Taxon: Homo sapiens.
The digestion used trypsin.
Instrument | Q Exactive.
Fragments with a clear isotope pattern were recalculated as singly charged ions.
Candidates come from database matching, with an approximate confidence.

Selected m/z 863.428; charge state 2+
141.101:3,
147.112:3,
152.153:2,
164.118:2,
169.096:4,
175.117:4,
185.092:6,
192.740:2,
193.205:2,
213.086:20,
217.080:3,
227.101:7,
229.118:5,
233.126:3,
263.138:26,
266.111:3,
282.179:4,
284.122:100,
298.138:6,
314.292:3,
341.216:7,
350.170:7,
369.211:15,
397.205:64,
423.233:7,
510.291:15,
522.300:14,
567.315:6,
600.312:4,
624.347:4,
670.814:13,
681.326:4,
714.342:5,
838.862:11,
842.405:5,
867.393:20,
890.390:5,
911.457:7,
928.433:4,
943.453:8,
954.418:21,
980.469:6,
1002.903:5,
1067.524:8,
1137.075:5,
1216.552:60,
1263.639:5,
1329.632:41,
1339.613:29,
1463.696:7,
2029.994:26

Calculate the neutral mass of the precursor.
1724.841 Da, calculated as (m/z − 1.00728) × 2.

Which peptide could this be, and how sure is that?
DPALIGSETGANHISPF
Chance of being right: 99%

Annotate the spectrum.
263.138 (y2), 350.170 (y3), 600.312 (y5), 714.342 (y6), 842.405 (y8), 943.453 (y9), 1216.552 (y12), 1329.632 (y13), 213.086 (b2), 284.122 (b3), 397.205 (b4), 510.291 (b5), 567.315 (b6), 1463.696 (b15), 266.111 (b3-H2O), 185.092 (a2), 369.211 (a4), 141.101 (int(PA-CO)), 169.096 (int(PA)), 217.080 (int(SE)), 282.179 (int(PAL))

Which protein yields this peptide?
Probable JmjC domain-containing histone demethylation protein 2C (JMJD1C, Q15652), residues 716 to 732.

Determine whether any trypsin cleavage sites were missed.
Zero missed sites.

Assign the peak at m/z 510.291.
Identity of m/z 510.291: b5 - the first 5 residues (DPALI), charge 1+.